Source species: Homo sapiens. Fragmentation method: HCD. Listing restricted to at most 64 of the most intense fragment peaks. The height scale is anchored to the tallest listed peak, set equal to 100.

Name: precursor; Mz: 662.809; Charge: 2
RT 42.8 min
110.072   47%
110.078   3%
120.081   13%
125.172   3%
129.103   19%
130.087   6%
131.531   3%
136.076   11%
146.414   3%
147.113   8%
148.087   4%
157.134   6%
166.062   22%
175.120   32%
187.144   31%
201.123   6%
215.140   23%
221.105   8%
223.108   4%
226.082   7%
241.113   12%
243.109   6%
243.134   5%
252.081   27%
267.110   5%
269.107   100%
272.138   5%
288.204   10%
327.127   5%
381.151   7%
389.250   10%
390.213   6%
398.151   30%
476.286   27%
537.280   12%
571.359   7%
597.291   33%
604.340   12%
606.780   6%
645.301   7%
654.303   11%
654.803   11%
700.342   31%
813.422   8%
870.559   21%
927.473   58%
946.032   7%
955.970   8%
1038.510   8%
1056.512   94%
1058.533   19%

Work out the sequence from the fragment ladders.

A precursor at m/z 662.809 with charge 2+ means a neutral mass of 1323.603 Da.

y ions read from the C-terminal end; the starting point is water plus a proton (19.018):
y1 175.120: +156.102 = R
y3 390.213: +215.093 = perhaps N + T, or Q + S (order unknown)
y4 537.280: +147.067 = F
y5 700.342: +163.062 = Y
y6 813.422: +113.080 = L/I
y7 927.473: +114.051 = N
y8 1056.512: +129.039 = E
Interval from the last y ion to the full peptide (MH+): 268.10 = perhaps H + M (order unknown)

Start at 1.007 (a proton) and follow the b series from the N-terminus:
b2 269.107: +268.100 = perhaps H + M (order unknown)
b3 398.151: +129.044 = E

Putting the steps together: <268.100>ENLYF<215.093>R. This is not a full sequence. L is written for L/I.

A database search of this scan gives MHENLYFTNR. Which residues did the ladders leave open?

- MH: calculated 268.099, observed 268.100
- TN: calculated 215.091, observed 215.093
Whole peptide: calculated 1323.603 Da, measured 1323.603.

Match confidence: 99%
Peak annotations:
b2	269.107
y8	1056.512
y7	927.473
imm. H	110.072
y9 2+	597.291
y1	175.120
y5	700.342
b3	398.151
imm. F	120.081
a2	241.113
y4	537.280
prec-NH3 2+ isotope	654.803
prec-NH3 2+	654.303
imm. Y	136.076
y8-H2O	1038.510
y6	813.422
int HEN	381.151
y3	390.213
int HE	267.110
y2-NH3	272.138